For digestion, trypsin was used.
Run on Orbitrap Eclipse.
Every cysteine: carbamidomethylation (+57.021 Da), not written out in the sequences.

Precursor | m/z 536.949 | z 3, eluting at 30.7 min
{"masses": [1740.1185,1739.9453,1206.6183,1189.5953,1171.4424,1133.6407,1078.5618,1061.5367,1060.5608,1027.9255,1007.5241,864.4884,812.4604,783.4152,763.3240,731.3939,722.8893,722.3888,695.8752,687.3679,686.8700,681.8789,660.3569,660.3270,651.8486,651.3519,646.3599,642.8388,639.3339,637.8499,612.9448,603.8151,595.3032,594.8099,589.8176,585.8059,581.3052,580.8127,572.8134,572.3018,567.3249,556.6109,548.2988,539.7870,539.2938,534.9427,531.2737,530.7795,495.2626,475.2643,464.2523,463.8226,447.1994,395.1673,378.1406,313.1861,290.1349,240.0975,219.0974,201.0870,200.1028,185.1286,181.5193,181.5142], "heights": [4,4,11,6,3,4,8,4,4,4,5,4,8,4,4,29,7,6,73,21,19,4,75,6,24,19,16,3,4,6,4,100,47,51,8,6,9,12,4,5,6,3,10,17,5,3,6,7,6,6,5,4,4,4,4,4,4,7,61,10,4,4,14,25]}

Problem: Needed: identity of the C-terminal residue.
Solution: Glutamate (E).

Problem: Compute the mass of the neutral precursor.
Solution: 1607.825 Da, the result of (m/z minus 1.00728) times 3.

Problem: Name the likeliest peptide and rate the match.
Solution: QEHITRLEAQLAAE [99%]

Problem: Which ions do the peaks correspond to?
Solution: 185.1286 is int LA; 200.1028 is int AQ; 201.0870 is y2-H2O+; 219.0974 is y2+; 240.0975 is b2-H2O+; 290.1349 is y3+; 313.1861 is int AQL; 378.1406 is b3-NH3+; 395.1673 is b3+; 495.2626 is b8-H2O++; 530.7795 is b9-H2O++; 531.2737 is y5+; 539.7870 is b9++; 594.8099 is b10-H2O++; 595.3032 is b10-NH3++; 603.8151 is b10++; 651.3519 is b11-H2O++; 651.8486 is b11-NH3++; 660.3569 is b11++; 686.8700 is b12-H2O++; 687.3679 is b12-NH3++; 695.8752 is b12++; 722.3888 is b13-H2O++; 722.8893 is b13-H2O++ M+1; 731.3939 is b13++; 1007.5241 is b8+; 1060.5608 is b9-H2O+; 1061.5367 is b9-NH3+; 1078.5618 is b9+; 1189.5953 is b10-NH3+; 1206.6183 is b10+

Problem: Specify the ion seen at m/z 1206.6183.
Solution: The ion b10+ accounts for m/z 1206.6183: the first 10 residues (QEHITRLEAQ), charge 1+.

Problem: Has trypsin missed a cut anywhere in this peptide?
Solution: 1 missed, following R6.